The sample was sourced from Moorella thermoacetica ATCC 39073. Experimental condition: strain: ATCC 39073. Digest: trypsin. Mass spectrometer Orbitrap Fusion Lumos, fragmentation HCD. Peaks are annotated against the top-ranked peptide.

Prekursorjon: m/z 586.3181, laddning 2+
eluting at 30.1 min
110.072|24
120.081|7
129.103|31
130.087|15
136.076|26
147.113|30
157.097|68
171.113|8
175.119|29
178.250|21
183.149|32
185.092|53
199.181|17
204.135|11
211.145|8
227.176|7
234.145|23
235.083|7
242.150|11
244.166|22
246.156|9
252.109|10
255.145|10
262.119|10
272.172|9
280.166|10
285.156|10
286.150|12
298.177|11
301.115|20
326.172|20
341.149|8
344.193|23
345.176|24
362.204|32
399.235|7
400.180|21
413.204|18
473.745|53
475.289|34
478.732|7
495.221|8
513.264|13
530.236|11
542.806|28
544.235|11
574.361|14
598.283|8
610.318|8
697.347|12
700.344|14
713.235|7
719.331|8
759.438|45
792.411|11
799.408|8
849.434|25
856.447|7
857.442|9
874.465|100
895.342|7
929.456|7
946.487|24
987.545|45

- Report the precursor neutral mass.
  The neutral mass is 1170.622 Da, from (m/z − 1.00728) × 2.

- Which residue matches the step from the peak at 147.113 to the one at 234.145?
  That is a gap of 87.032, so it matches serine (S) (residue mass 87.032).

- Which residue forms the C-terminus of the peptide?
  Lysine [K].

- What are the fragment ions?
  147.11 = y1 +K, 234.15 = y2 +S, 362.20 = y3 +Q, 475.29 = y4 +I, 574.36 = y5 +V, 759.44 = y7 +GQ, 874.47 = y8 +D, 987.55 = y9 +I, 542.81 = y10^2+ +P, 185.09 = b2 +SP, 298.18 = b3 +I, 413.20 = b4 +D, 598.28 = b6 +GQ, 697.35 = b7 +V, 129.10 = y1-H2O, 130.09 = y1-NH3, 344.19 = y3-H2O, 345.18 = y3-NH3, 856.45 = y8-H2O, 857.44 = y8-NH3, 280.17 = b3-H2O, 157.10 = a2, 183.15 = internal PI-CO, 211.15 = internal PI, 242.15 = internal IQ, 285.16 = internal GQV, 301.12 = internal DGQ, 326.17 = internal PID, 400.18 = internal DGQV, 610.32 = internal PIDGQV

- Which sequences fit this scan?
  * SPIDGQVIQSK (99%)

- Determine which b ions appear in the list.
  b2, b3, b4, b6 and b7.

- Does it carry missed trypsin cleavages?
  No site was missed.

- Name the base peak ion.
  m/z 874.465 is y8: the last 8 residues (DGQVIQSK), charge 1+.